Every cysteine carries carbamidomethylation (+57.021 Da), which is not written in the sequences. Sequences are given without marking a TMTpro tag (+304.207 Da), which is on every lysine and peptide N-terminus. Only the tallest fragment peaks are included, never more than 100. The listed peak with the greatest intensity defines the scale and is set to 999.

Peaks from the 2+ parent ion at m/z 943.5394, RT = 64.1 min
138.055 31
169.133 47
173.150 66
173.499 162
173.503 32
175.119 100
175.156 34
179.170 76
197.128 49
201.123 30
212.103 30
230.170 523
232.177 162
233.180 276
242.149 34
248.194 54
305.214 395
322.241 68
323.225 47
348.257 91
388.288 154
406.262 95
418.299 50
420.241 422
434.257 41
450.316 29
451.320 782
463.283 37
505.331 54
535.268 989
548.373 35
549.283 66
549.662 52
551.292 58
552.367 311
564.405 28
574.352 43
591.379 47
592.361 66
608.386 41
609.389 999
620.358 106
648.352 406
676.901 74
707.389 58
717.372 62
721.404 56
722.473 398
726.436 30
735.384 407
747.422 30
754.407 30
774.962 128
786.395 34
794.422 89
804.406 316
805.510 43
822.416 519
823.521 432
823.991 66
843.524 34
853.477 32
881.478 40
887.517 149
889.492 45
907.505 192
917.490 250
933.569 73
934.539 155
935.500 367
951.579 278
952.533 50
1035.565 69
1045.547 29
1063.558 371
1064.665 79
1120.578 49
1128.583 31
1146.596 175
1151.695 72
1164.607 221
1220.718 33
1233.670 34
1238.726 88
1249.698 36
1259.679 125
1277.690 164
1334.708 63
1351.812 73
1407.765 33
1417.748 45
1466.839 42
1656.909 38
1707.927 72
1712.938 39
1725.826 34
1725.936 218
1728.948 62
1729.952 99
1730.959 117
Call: DDLSSIQTLGTK
Conf.: very strong, 99%
Calculated mass: 1885.0654 Da
Precursor mass error: -0.6 ppm
Share of listed intensity explained: 70%
Bond coverage: 11 of 11
Protein: Integrin beta-3 (Itgb3, Q8R2H2)
Organism: Rattus norvegicus
Observed mass: 1885.064 Da
Matched peaks: {"y1": 451.320, "y2": 552.367, "y3": 609.389, "y4": 722.473, "y5": 823.521, "y6": 951.579, "y7": 1064.665, "y8": 1151.695, "y9": 1238.726, "y10": 1351.812, "y11": 1466.839, "b1": 420.241, "b2": 535.268, "b3": 648.352, "b4": 735.384, "b5": 822.416, "b6": 935.500, "b7": 1063.558, "b8": 1164.607, "b9": 1277.690, "b10": 1334.708, "y3-18": 591.379, "y3-17": 592.361, "y5-18": 805.510, "y6-18": 933.569, "y9-18": 1220.718, "b4-18": 717.372, "b5-18": 804.406, "b6-18": 917.490, "b7-18": 1045.547, "b8-18": 1146.596, "b9-18": 1259.679, "b11-18": 1417.748, "a3": 620.358, "a4": 707.389, "a5": 794.422, "a6": 907.505, "a7": 1035.565, "a9": 1249.698, "precursor-18^2+": 934.539, "int LS": 201.123, "int IQ": 242.149, "tag ion": 305.214}

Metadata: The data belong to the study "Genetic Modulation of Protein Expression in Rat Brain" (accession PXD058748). The sample was sourced from Rattus norvegicus. The sample: material: whole brain. The peptides come from proteins digested with trypsin. Precursors were fragmented using HCD; instrument: Orbitrap Fusion.